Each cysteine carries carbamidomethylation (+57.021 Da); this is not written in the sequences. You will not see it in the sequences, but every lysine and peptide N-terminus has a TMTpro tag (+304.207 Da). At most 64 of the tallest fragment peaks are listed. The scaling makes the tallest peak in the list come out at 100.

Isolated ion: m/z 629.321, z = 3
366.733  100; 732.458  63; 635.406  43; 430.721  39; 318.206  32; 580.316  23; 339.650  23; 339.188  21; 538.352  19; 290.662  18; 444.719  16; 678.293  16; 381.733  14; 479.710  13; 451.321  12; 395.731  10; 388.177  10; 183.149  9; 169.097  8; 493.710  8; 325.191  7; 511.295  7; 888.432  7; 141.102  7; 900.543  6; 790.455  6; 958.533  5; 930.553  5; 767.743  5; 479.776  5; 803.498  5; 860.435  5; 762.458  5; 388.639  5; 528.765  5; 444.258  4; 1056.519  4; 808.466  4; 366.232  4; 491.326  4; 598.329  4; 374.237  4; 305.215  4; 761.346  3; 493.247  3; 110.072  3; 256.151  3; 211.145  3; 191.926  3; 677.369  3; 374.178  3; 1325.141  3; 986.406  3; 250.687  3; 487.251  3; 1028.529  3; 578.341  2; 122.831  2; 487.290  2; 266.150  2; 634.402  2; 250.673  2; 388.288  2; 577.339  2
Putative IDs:
  S(+79.97)HS(+79.97)PLPAPPSK: confident
Mods: phosphorylation on S1 and phosphorylation on S3
Share of listed intensity explained: 64%
Bonds covered: 7 of 10
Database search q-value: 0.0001
Taxon: Mus musculus
Stretches of unproven order: S1-S3, P4-L5
Assigned peaks:
ion	m/z
y1	451.32
y2	538.35
y3	635.41
y3++	318.21
y4	732.46
y4++	366.73
y5	803.50
y6	900.54
b3++	388.64
b5	986.41
b5++	493.71
b2-H3PO4	511.30
b2-H3PO4++	256.15
b3-H3PO4	678.29
b3-H3PO4++	339.65
b4-H3PO4++	388.18
b5-H3PO4	888.43
b5-H3PO4++	444.72
b6-H3PO4++	493.25
b7-H3PO4	1056.52
b7-H3PO4++	528.77
internal PA-CO	141.10
internal PA	169.10
internal PL-CO	183.15
internal PL	211.15
internal PAP	266.15
immonium H	110.07
intact tag	305.22

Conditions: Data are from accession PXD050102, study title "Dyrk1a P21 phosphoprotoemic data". Organism(s): Mus musculus. For digestion, trypsin was used. Peptides were fragmented with HCD and the spectra were recorded on Orbitrap Fusion.